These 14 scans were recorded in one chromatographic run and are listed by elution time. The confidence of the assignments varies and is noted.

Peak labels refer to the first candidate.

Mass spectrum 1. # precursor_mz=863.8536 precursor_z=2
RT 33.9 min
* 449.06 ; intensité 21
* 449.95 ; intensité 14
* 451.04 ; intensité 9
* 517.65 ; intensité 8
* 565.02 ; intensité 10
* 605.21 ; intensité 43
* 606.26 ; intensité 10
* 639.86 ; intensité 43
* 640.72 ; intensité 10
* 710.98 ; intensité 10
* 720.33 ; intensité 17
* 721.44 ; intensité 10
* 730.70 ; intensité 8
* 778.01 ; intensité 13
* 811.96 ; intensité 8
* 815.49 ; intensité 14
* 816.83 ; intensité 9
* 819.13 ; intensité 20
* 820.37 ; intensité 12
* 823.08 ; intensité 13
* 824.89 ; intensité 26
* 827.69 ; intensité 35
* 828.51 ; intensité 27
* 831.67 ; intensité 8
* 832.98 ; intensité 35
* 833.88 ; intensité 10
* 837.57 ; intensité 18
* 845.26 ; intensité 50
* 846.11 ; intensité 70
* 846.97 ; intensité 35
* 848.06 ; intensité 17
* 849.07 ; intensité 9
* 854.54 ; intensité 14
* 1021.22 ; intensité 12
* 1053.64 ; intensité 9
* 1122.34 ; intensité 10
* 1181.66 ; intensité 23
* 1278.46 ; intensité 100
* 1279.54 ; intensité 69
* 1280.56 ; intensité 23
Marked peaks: 605.21 y5; 720.33 y6 +N(deam); 1278.46 y12; 639.86 y12++; 449.06 b4; 1122.34 b11; 845.26 b8-H2O; 606.26 y5 isotope; 721.44 y6 isotope; 1279.54 y12 isotope
Best candidate: C(cam)GAC(cam)PPGYSGN(deam)GIQC(cam)K
Probability: 0.70

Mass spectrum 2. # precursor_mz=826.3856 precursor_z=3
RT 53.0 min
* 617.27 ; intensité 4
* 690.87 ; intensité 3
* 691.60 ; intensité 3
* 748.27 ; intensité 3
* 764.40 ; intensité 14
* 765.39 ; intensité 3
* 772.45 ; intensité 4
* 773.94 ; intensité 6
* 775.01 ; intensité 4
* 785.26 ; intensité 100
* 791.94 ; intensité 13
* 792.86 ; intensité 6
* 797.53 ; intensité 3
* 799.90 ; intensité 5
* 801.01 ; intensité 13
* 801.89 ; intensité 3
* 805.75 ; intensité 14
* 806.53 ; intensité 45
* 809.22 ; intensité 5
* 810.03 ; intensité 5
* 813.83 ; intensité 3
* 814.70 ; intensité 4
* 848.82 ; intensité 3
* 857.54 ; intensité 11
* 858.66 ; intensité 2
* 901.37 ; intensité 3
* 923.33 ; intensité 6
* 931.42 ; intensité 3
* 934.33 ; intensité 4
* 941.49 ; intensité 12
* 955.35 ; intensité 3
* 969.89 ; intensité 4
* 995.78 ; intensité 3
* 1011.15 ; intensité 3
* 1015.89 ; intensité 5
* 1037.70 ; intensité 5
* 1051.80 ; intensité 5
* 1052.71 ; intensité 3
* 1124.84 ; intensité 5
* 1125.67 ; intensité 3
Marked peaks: 617.27 y5; 764.40 y6 +F; 934.33 y8 +GI; 690.87 b12++; 772.45 b13++ +Y; 801.01 b14++ +G; 857.54 b15++ +I; 791.94 b14-H2O++; 765.39 y6 isotope
Best candidate: (cam)-ATNYNRGDQSTDYGIFQINSR
Probability: 0.35

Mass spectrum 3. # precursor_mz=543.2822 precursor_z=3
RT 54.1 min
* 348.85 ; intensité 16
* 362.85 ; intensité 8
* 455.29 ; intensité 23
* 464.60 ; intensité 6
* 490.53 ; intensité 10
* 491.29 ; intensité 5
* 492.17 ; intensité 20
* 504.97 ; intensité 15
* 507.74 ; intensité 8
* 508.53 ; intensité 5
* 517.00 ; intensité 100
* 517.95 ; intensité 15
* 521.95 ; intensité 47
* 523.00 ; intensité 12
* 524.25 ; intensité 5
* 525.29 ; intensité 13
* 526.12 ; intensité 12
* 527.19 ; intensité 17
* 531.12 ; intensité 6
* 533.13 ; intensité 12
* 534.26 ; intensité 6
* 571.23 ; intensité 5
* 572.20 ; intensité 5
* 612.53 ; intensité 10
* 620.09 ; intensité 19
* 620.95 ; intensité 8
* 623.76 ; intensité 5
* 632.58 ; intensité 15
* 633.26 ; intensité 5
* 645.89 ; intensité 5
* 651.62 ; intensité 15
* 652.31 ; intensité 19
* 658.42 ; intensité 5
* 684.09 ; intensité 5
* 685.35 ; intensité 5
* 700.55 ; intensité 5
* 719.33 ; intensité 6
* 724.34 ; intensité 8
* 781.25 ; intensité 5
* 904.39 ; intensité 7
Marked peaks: 620.09 y5; 719.33 y6 +V; 904.39 y8 +GQ; 651.62 y11++ +NPW; 724.34 b5; 362.85 b5++; 781.25 b6 +G; 455.29 b7++ +Q; 504.97 b8++ +V; 620.95 y5 isotope
Best candidate: (cam)-IRNPWGQVEWTGK
Probability: 0.55

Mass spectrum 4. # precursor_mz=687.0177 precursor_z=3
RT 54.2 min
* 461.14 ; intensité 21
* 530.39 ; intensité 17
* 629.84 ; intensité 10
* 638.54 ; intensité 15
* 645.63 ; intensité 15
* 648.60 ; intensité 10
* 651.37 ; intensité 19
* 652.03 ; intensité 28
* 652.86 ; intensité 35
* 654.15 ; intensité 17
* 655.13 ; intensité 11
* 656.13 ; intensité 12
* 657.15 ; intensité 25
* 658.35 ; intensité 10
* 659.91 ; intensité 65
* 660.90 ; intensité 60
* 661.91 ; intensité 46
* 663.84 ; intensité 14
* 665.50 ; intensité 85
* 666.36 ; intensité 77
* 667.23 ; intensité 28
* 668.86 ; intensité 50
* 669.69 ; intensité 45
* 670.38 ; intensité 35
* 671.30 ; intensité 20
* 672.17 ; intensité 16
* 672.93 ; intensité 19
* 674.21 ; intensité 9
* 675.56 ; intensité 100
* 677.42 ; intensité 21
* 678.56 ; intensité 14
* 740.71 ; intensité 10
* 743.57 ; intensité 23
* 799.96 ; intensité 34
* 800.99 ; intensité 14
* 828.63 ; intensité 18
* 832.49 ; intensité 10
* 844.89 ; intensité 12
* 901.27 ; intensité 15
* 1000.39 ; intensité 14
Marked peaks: 461.14 y5; 530.39 y10++; 1000.39 b8; 743.57 b12++; 799.96 b13++ +I; 828.63 b14++ +G
Best candidate: (cam)-RPTEIC(cam)ADPQFIIGGATR
Probability: 0.30

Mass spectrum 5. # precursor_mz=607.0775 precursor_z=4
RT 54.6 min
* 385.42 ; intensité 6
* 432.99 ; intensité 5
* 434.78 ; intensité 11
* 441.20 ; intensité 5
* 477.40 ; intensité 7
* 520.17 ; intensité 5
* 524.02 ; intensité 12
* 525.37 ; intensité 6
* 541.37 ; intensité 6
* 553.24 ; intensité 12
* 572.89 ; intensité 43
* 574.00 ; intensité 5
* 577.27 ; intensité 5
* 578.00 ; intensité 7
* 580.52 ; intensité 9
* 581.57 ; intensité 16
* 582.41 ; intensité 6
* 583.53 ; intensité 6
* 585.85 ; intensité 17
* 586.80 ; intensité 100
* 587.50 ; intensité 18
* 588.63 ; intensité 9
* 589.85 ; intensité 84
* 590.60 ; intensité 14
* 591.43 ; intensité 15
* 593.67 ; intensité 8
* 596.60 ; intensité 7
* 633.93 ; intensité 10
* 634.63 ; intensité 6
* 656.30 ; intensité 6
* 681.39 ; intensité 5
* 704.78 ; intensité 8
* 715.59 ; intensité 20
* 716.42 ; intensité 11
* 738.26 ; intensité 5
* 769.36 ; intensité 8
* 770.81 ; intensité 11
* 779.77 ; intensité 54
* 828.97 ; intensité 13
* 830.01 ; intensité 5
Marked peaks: 715.59 y11++; 779.77 y12++ +Q; 828.97 y13++ +V; 553.24 y13+++; 656.30 b5; 769.36 b6 +L; 434.78 b7++ +V; 580.52 b9++ +QY; 633.93 y10++ or y15+++
Best candidate: RELQELVQYPVEH(cam)PDKFLK
Probability: 0.20
Next best: RELQELVQYPVE(cam)HPDKFLK [0.05]; RELQELVQYPVEHPD(cam)KFLK [0.05]
The peaks do not settle the modification site.

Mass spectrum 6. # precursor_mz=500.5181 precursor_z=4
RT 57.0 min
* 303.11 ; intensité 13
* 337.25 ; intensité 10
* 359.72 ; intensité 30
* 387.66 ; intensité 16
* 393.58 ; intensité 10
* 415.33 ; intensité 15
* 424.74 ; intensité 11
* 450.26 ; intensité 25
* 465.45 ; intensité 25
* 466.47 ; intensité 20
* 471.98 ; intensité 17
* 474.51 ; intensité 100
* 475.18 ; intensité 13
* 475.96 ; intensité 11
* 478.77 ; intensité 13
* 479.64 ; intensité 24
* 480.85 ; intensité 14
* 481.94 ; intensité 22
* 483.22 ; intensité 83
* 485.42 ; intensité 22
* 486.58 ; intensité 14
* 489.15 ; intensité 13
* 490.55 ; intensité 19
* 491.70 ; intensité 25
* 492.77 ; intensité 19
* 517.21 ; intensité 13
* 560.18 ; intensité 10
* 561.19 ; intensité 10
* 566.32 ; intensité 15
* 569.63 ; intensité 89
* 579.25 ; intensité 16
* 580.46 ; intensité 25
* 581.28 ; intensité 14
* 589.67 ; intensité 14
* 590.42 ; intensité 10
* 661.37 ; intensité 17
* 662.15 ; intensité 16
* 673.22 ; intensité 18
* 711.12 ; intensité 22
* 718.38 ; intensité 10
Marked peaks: 303.11 y3 +GAR; 450.26 y4 +F; 579.25 y5 +E; 424.74 y8++ +IGV; 475.18 y9++ +T; 489.15 b3 +(cam)-RFQ; 711.12 b12++; 474.51 b12+++; 661.37 b11++ or y6-NH3
Best candidate: (cam)-RFQPVHDLTIGVEFGAR
Probability: 0.65

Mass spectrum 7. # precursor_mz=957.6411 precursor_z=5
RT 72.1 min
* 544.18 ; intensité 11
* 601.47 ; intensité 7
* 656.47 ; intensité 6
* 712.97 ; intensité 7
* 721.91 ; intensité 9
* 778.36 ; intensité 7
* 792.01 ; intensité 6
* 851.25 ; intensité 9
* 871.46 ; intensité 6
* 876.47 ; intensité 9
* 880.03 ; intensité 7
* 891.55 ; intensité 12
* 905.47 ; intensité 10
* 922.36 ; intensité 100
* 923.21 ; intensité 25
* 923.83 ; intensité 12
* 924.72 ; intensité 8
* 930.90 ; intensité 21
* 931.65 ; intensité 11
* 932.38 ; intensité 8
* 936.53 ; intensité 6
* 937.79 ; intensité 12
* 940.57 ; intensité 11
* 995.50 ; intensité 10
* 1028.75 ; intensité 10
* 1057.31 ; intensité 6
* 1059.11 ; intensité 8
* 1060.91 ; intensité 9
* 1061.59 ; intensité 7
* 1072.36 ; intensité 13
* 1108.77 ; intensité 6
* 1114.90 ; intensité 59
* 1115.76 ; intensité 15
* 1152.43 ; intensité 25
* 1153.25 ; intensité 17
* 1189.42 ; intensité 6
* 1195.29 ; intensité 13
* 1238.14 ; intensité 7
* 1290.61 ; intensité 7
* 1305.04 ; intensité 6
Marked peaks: 1028.75 y25+++; 1114.90 y27+++ +EE; 1152.43 y28+++ +I; 1195.29 y29+++ +Q; 1238.14 y30+++ +E; 1305.04 y32+++ +SN; 544.18 b4; 871.46 b7 +PTE; 1072.36 b9 +SN; 601.47 b10++ +E; 721.91 b12++ +QI; 851.25 b14++ +EE; 1290.61 y11-NH3; 940.57 b8-H2O
Best candidate: RC(cam)VQPTESNEQIEETDVYQDLC(cam)WEHLSEEYVC(cam)SRPLVGK as its M+1 isotope
Probability: 0.60

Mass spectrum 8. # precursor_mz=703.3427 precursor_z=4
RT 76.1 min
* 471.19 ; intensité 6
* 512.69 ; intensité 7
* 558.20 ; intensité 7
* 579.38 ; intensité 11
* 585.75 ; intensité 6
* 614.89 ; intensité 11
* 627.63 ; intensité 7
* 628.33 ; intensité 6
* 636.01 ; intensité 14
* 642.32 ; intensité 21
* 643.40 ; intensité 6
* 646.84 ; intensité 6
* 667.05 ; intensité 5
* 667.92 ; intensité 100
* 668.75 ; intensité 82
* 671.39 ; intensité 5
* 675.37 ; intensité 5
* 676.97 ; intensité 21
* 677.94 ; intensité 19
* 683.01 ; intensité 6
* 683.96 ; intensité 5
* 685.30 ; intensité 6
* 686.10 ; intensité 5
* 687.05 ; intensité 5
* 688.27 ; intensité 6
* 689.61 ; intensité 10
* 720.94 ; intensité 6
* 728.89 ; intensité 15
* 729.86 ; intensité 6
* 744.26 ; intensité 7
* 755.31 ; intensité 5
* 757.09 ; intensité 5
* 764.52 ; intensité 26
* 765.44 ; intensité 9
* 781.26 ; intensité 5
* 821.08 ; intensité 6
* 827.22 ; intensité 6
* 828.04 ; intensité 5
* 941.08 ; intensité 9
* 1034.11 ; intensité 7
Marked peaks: 471.19 y4; 558.20 y5 +S; 744.26 y7 +GE; 579.38 y11++; 614.89 y12++ +A; 671.39 y13++ +L; 728.89 y14++ +D; 764.52 y15++ +A; 821.08 y16++ +L; 757.09 b6; 642.32 b11++; 941.08 b17++; 1034.11 b19++ +GE; 689.61 b19+++
Best candidate: C(cam)DRVDQ(-nh3)LTAQLADLAARGEGESPQAR
Probability: 0.45
Next best: C(cam)DRVDQLTAQ(-nh3)LADLAARGEGESPQAR [0.25]
The peaks do not settle the modification site.

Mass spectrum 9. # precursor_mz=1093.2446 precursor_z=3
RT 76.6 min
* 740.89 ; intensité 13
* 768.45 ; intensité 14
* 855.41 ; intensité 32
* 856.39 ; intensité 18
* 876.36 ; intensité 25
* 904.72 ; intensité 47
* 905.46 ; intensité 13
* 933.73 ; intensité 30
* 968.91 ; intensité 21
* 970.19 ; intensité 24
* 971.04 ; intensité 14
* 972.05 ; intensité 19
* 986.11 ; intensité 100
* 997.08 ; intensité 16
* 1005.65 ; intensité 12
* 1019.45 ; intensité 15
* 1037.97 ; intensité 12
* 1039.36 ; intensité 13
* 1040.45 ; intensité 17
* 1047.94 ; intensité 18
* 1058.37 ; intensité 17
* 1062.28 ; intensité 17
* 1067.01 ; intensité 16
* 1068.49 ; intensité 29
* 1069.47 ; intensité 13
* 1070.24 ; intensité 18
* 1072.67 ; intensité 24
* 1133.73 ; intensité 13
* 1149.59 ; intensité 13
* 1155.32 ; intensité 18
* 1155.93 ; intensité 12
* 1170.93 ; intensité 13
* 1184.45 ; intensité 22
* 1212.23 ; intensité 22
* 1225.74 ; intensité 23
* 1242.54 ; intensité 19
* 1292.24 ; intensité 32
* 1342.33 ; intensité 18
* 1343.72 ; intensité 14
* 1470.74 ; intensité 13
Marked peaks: 855.41 y7; 970.19 y8 +D; 1184.45 y10 +VD; 1470.74 y13 +GQT; 768.45 b6; 904.72 b16++; 997.08 b18++ +GQ; 1047.94 b19++ +T; 1212.23 b22++ +VDD; 1342.33 b24++ +PY; 1068.49 y9-NH3; 856.39 y7 isotope; 971.04 y8 isotope; 1069.47 y9-NH3 isotope
Best candidate: (cam)-KNIILEEGKEILVGDVGQTVDDPYTTFVK
Probability: 0.30

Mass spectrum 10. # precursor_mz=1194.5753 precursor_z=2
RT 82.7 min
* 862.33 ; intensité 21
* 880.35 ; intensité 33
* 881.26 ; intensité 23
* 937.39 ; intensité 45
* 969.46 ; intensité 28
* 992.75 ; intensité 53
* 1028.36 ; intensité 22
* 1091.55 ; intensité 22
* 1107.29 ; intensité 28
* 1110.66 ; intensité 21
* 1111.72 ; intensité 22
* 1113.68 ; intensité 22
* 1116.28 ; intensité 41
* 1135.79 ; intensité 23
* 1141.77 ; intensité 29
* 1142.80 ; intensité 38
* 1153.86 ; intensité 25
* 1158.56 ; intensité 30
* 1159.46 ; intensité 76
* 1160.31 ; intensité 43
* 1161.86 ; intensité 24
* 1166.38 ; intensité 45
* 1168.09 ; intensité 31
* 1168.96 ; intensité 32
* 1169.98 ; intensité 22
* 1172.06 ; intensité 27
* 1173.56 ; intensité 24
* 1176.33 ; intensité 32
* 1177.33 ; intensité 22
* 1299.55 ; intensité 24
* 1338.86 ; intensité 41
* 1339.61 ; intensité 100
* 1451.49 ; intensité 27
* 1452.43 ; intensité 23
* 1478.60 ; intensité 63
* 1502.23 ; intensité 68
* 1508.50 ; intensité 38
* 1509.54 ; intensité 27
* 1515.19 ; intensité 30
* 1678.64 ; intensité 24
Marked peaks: 1028.36 y9; 1451.49 y13; 1508.50 y14 +G; 880.35 b8; 937.39 b9 +G; 969.46 b18++; 862.33 b8-H2O; 1452.43 y13 isotope; 1509.54 y14 isotope
Best candidate: ERIPEALAGPPNDFGLFLSDDD
Probability: 0.60

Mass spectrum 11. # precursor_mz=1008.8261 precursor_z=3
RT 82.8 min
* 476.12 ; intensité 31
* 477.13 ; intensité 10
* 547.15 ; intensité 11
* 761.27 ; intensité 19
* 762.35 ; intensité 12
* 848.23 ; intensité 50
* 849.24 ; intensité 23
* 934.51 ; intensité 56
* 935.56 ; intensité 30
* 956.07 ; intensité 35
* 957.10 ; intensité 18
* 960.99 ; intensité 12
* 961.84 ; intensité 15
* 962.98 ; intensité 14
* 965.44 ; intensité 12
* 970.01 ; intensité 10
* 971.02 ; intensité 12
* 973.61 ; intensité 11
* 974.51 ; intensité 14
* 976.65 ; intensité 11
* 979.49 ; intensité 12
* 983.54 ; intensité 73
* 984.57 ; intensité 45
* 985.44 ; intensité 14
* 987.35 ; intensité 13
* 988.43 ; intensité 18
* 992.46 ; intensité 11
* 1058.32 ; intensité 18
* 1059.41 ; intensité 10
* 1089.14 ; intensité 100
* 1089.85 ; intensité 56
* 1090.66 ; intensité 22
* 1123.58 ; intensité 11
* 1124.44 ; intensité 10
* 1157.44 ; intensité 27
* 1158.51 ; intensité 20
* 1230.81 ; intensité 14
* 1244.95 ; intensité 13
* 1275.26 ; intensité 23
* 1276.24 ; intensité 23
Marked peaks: 476.12 y4; 547.15 y5 +A; 761.27 y7 +TL; 934.51 y17++; 983.54 y18++ +V; 1089.14 y20++ +PI; 1058.32 b9; 1157.44 b10 +V; 1275.26 b23++; 1123.58 b20-H2O++; 848.23 b7 or y15++; 477.13 y4 isotope; 762.35 y7 isotope; 1059.41 b9 isotope; 1158.51 b10 isotope
Best candidate: IFEC(cam)QGLPIVN(deam)GQC(cam)DPYATVTLAGPFR
Probability: 0.60
Next best: IFEC(cam)QGLPIVNGQ(deam)C(cam)DPYATVTLAGPFR [0.10]
The peaks do not settle the modification site.

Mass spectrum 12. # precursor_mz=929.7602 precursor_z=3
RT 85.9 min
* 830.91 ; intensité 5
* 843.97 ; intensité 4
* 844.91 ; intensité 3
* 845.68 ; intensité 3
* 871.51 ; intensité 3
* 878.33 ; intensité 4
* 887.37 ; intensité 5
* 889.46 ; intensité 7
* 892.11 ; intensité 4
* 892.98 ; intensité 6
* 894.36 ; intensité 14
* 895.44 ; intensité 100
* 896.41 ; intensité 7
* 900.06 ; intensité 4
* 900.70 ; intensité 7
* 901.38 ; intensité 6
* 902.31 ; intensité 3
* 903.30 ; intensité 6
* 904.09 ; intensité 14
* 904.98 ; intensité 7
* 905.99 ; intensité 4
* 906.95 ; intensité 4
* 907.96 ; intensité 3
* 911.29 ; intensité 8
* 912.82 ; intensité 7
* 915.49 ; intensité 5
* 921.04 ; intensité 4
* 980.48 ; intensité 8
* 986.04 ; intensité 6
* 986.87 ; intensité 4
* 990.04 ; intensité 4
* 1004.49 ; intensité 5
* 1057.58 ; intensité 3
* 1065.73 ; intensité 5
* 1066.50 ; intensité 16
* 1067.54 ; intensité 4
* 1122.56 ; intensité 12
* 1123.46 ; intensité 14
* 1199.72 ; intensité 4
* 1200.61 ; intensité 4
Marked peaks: 1004.49 y8; 1066.50 y18++; 1123.46 y19++ +L; 887.37 b9
Best candidate: SNGGNLLC(cam)AVDESN(deam)DHVLSVWDWAK
Probability: 0.35
Next best: SN(deam)GGNLLC(cam)AVDESNDHVLSVWDWAK [0.20]
The peaks do not settle the modification site.

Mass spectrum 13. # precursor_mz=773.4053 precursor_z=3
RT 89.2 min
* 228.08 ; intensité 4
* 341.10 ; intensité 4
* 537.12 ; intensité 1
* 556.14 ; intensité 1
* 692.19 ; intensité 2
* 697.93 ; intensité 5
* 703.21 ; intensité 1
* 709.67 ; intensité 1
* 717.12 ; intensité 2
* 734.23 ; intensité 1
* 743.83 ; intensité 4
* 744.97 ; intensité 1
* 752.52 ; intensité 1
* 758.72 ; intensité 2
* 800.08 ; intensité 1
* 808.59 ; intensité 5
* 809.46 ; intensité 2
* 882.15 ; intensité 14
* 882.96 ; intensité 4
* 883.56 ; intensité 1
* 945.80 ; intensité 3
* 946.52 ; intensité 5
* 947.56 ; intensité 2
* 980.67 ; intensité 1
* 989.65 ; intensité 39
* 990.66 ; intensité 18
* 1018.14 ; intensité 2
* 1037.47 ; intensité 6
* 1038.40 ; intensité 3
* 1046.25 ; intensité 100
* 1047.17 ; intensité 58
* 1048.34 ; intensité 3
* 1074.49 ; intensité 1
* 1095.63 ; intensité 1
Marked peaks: 717.12 y6; 808.59 y14++; 882.15 y15++ +F; 945.80 y16++ +Q; 989.65 y17++ +S; 1046.25 y18++ +L; 697.93 y18+++; 341.10 b3 +(cam)-AVL
Best candidate: (cam)-AVLSQFQADLDNLEKEITAR
Probability: 0.35

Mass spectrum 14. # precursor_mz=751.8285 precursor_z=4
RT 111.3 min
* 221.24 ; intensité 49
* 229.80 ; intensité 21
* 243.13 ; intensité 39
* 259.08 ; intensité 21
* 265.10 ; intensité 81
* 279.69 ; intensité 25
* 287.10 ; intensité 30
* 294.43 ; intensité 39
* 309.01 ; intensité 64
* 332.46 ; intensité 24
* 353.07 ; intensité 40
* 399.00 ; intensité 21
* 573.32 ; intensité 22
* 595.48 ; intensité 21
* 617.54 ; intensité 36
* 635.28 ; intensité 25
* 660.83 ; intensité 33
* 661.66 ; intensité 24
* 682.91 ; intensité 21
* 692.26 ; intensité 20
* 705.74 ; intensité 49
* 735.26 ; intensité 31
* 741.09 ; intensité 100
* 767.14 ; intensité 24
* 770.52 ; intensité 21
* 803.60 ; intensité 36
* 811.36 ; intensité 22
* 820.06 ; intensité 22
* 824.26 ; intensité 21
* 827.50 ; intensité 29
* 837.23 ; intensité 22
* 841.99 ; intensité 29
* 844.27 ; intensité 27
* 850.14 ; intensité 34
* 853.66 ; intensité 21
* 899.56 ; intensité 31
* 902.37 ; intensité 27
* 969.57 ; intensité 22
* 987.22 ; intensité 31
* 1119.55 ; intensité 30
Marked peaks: no ion series assigned
Best candidate: none found

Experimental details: Proteins were subjected to digestion with trypsin. MS/MS fragmentation: CID. Expect fragment mass errors of up to 0.5 m/z.